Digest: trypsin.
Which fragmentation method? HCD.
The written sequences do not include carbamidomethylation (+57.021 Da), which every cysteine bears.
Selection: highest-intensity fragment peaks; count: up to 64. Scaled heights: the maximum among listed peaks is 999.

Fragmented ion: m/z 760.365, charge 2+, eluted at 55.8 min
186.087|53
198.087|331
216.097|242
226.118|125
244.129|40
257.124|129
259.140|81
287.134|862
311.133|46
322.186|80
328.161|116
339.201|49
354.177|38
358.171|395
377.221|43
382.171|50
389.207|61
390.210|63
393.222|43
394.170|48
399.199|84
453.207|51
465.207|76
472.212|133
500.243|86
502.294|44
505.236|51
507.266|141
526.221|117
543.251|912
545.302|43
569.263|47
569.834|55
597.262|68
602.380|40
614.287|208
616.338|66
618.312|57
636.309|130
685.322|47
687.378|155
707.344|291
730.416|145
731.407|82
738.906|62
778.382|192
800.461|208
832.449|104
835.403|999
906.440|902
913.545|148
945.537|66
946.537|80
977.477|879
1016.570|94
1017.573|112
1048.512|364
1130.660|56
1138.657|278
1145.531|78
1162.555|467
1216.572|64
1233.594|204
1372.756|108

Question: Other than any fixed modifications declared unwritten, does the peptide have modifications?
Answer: The answer is yes: carbamylation on the N-terminus.

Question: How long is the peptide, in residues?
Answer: Residues: 16.

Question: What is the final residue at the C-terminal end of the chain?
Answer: R (arginine).

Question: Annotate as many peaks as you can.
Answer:
| m/z | ion |
|---|---|
| 186.09 | int(AN) |
| 198.09 | b2-18 |
| 216.10 | b2 |
| 257.12 | int(AAN) |
| 259.14 | a3 |
| 287.13 | b3 |
| 322.19 | y2 |
| 328.16 | int(AAAN) |
| 358.17 | b4 |
| 393.22 | y3 |
| 472.21 | b5 |
| 507.27 | y4 |
| 526.22 | b6-17 |
| 543.25 | b6 |
| 597.26 | b7-17 |
| 614.29 | b7 |
| 636.31 | y5 |
| 685.32 | b8 |
| 707.34 | y6 |
| 778.38 | y7 |
| 835.40 | y8 |
| 906.44 | y9 |
| 977.48 | y10 |
| 1048.51 | y11 |
| 1145.53 | y12-17 |
| 1162.56 | y12 |
| 1216.57 | y13-17 |
| 1233.59 | y13 |

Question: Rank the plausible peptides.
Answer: [Carbamyl]-TAAANAAAGAAENAFR
Estimated confidence: 99%
Lower-ranked matches: none close

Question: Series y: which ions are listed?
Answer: y2, y3, y4, y5, y6, y7, y8, y9, y10, y11, y12 and y13.

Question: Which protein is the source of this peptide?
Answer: Secretory carrier-associated membrane protein 3 (SCAMP3, O14828), residues 330 to 345.

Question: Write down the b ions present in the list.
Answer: b2, b3, b4, b5, b6, b7 and b8.

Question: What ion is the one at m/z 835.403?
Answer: It is y8 at m/z 835.403: the last 8 residues (GAAENAFR), charge 1+.